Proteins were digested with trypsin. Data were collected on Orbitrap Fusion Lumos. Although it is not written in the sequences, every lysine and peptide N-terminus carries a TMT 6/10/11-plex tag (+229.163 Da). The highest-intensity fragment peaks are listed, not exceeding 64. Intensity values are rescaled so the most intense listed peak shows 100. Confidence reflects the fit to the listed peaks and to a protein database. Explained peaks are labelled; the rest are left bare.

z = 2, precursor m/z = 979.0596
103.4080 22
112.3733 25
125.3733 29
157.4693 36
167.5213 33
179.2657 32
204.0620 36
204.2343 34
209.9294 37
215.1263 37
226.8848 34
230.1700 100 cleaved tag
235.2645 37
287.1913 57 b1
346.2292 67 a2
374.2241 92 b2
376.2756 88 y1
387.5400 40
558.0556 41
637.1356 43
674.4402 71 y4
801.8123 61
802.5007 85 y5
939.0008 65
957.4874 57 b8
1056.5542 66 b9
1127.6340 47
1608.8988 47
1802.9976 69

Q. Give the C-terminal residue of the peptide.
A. Lysine [K].

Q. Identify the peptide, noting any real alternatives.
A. GSPPTSSNVVQGQIK
Confidence: 0.99

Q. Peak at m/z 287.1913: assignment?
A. m/z 287.1913 is identified as b1, representing the first residue (G), charge 1+.

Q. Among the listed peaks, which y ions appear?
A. y1, y4 and y5.